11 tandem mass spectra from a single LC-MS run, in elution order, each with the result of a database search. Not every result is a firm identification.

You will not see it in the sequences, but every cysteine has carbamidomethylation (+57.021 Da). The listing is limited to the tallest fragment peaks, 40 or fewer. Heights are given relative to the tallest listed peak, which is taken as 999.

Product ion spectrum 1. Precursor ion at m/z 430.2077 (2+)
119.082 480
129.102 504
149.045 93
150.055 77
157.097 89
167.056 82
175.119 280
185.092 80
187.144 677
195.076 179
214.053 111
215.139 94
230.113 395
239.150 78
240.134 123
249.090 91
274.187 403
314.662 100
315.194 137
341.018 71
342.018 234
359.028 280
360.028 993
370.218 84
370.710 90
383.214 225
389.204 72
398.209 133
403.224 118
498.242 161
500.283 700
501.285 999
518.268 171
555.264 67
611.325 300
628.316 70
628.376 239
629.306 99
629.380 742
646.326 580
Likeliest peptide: TM[+15.9949]IDHAR - 0.90
Modifications: oxidation on M2; Molecular formula: C34H58N12O12S; Backbone bonds with an ion: 4 of 6
Labelled peaks:
611.325 y5
175.119 y1
383.214 y3
498.242 y4
398.209 parent-CH4SO++
249.090 b2
185.092 b2-CH4SO

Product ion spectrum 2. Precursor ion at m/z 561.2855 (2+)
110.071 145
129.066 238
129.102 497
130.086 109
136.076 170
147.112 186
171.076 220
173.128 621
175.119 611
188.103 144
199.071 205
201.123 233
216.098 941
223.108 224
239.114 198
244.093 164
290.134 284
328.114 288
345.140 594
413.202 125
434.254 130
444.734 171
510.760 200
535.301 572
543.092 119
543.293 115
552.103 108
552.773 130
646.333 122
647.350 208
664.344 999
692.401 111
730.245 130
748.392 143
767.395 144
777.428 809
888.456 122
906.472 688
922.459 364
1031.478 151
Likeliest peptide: TNELETMKR - 0.99
Modifications: none; Molecular formula: C45H80N14O17S; Backbone bonds with an ion: 7 of 8
Labelled peaks:
664.344 y5
216.098 b2
777.428 y6
906.472 y7
175.119 y1
345.140 b3
535.301 y4
328.114 b3-NH3
199.071 b2-NH3
510.760 y8++
444.734 y7-H2O++
244.093 internal NE
188.103 a2
434.254 y3
552.773 parent-NH3++
646.333 y5-H2O
888.456 y7-H2O

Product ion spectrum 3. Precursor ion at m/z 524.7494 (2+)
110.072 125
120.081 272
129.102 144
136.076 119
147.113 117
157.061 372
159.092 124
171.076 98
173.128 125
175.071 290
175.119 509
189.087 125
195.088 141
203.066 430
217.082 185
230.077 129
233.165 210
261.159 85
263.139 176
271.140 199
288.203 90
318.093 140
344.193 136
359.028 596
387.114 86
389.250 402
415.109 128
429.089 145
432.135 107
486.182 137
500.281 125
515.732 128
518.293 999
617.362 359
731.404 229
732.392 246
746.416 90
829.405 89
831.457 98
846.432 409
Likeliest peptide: SDDNVETLR - 0.99
Modifications: none; Molecular formula: C41H69N13O19; Backbone bonds with an ion: 7 of 8
Labelled peaks:
518.293 y4
175.119 y1
203.066 b2
846.432 y7
389.250 y3
617.362 y5
175.071 a2
731.404 y6
318.093 b3
230.077 internal DN
415.109 b4-NH3
500.281 y4-H2O
432.135 b4
288.203 y2
829.405 y7-NH3

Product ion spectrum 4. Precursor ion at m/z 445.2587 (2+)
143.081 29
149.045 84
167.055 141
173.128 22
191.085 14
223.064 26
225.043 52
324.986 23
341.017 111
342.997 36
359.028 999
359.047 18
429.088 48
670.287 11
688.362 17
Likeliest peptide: TGATGTLLR - 0.60
Labelled peaks: none

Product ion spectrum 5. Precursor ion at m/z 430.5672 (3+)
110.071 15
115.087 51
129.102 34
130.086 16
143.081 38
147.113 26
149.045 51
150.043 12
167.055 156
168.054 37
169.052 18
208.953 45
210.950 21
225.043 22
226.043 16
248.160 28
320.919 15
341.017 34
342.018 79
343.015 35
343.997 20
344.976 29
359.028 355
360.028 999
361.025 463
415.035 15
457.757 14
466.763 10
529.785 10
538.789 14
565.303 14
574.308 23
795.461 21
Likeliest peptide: AAASGHTFLSVTK - 0.90
Modifications: none; Molecular formula: C57H92N16O18; Backbone bonds with an ion: 6 of 12
Labelled peaks:
115.087 a2
143.081 b2
129.102 y1-H2O
248.160 y2
147.113 y1
574.308 y11++
795.461 y7
130.086 y1-NH3
110.071 immonium H
565.303 y11-H2O++
538.789 y10++
457.757 y8-H2O++
529.785 y10-H2O++
466.763 y8++

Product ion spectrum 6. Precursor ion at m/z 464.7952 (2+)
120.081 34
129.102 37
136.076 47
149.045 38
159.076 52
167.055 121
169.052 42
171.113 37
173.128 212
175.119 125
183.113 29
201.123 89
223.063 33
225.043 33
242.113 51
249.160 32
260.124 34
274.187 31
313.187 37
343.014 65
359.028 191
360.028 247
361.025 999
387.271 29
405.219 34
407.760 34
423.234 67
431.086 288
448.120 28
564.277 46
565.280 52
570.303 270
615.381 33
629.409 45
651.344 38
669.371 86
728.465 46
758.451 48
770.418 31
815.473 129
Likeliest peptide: SLLIQVQK - 0.90
Modifications: none; Molecular formula: C42H77N11O12; Backbone bonds with an ion: 2 of 7
Labelled peaks:
173.128 a2
201.123 b2
728.465 y6
129.102 y1-H2O
615.381 y5
183.113 b2-H2O
Probably mixed in: TGTVFFTR (2+), giving b2 159.076, y1 175.119, b3 260.124, y3 423.234, y4 570.303, y5 669.371, y6 770.418

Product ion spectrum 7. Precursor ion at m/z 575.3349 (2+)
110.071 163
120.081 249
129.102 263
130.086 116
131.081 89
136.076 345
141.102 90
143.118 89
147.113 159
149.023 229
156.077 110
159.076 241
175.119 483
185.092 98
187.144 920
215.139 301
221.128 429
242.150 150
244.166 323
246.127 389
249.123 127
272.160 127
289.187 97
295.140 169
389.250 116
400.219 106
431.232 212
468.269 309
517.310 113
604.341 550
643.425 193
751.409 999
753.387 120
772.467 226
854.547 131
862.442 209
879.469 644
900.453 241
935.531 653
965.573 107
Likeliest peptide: TLYENLLKR - 0.99
Modifications: none; Molecular formula: C52H88N14O15; Backbone bonds with an ion: 4 of 8
Labelled peaks:
187.144 a2
935.531 y7
175.119 y1
136.076 immonium Y
468.269 y7++
215.139 b2
772.467 y6
643.425 y5
Probably mixed in: TGLQFSQTLR (2+), giving b2 159.076, b3 272.160, y3 389.250, b4 400.219, y4 517.310, y5 604.341, y6 751.409, y7 879.469

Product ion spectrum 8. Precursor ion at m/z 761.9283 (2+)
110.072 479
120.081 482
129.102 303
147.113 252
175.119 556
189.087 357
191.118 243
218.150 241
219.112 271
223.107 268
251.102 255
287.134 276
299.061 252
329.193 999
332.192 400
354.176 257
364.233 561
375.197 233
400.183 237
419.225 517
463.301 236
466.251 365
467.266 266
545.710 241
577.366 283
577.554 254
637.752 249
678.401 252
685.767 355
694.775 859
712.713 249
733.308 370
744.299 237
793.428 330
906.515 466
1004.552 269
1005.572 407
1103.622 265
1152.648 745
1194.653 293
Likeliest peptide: K[+114.0429]QFVLDVLHPGR - 0.99
Modifications: a diglycine remnant of ubiquitin on K1; Molecular formula: C69H111N21O18; Backbone bonds with an ion: 8 of 11
Labelled peaks:
329.193 y3
1152.648 y10
175.119 y1
120.081 immonium F
110.072 immonium H
906.515 y8
1005.572 y9
466.251 y4
793.428 y7
1194.653 b9
354.176 b2-NH3
678.401 y6

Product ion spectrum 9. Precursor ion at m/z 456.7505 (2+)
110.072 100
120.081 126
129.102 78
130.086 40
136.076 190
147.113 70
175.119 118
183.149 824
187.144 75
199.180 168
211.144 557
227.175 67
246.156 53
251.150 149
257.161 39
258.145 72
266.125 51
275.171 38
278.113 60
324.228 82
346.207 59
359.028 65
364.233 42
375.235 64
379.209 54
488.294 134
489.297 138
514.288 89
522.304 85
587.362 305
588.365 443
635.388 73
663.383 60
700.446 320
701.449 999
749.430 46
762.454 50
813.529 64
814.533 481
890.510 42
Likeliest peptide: YNLFLSR - 0.90
Modifications: none; Molecular formula: C43H65N11O11; Backbone bonds with an ion: 5 of 6
Labelled peaks:
136.076 immonium Y
120.081 immonium F
175.119 y1
522.304 y4
635.388 y5
375.235 y3
278.113 b2
749.430 y6

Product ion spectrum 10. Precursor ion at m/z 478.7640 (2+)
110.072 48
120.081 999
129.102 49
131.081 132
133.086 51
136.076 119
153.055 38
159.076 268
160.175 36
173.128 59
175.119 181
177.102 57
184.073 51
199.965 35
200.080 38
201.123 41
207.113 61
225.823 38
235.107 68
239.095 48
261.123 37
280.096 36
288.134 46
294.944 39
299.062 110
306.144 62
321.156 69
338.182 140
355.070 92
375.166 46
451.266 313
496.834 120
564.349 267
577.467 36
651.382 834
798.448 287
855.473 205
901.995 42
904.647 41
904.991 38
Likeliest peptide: TGFSILYR - 0.99
Modifications: none; Molecular formula: C45H69N11O12; Backbone bonds with an ion: 7 of 7
Labelled peaks:
120.081 immonium F
651.382 y5
451.266 y3
798.448 y6
159.076 b2
564.349 y4
855.473 y7
175.119 y1
338.182 y2
131.081 a2
136.076 immonium Y
321.156 y2-NH3
235.107 internal FS
306.144 b3
207.113 internal FS-CO
173.128 internal SI-CO
375.166 b4-H2O
288.134 b3-H2O
201.123 internal SI

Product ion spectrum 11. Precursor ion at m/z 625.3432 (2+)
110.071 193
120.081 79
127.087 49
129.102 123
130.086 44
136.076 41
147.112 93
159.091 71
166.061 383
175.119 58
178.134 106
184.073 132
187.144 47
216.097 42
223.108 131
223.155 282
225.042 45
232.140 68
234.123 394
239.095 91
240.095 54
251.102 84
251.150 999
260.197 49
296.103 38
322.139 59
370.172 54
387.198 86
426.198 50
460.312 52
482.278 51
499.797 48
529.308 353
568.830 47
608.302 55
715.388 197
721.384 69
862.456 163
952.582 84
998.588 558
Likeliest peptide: SYAAIQELGGIK - 0.90
Modifications: none; Molecular formula: C56H92N14O18; Backbone bonds with an ion: 4 of 11
Labelled peaks:
223.108 a2
129.102 y1-H2O
147.112 y1
251.102 b2
322.139 b3
260.197 y2
130.086 y1-NH3
136.076 immonium Y

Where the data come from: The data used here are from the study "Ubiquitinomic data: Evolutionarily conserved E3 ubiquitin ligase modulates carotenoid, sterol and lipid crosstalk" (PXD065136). Taxon: Phaffia rhodozyma. Sample details: strain: CBS 6938; material: cells; time: 12 h culture; extract: K-ε-GG ubiquitin remnant peptide enrichment. Digestion of the proteins employed trypsin. Precursors were fragmented using HCD; instrument: Q Exactive HF-X.